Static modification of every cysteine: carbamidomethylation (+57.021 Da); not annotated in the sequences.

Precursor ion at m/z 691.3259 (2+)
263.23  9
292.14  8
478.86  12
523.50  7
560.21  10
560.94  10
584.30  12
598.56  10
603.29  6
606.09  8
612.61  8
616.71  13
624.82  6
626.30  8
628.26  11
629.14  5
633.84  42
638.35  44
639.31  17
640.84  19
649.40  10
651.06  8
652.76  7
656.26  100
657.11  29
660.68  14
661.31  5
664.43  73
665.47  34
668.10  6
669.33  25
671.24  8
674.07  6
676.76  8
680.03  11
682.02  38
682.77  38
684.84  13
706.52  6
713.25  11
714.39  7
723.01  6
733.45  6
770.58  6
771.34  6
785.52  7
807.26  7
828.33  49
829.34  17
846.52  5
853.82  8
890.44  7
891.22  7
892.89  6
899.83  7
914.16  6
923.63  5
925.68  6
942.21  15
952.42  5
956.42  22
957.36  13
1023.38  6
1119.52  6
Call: DFYKDEYFVR 99%
Modifications: none; Molecular formula: C66H88N14O19; Share of listed intensity explained: 28%; Bonds covered: 6 of 9; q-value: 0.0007; Precursor neutral mass: 1380.637 Da
Assigned peaks: 263.23: b2 | 478.86: y7²⁺ | 560.21: y8²⁺ | 584.30: y4 | 633.84: y9²⁺ | 669.33: b5 | 682.02: p-H2O²⁺ | 713.25: y5 | 828.33: y6 | 829.34: y6+i | 956.42: y7 | 957.36: y7+i | 1119.52: y8

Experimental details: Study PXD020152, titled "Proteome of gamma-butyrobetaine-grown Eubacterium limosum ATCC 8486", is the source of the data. Sample species: Eubacterium limosum. Experimental condition: strain: ATCC 8486; genome: CP019962.1; material: cells; treatment: gamma-butyrobetaine as growth substrate; dose: 50 mM; medium: defined anaerobic low salt medium. The peptides result from digestion with trypsin. The spectra were recorded on Orbitrap Fusion. The fragment scans are low resolution (about ±0.5 m/z).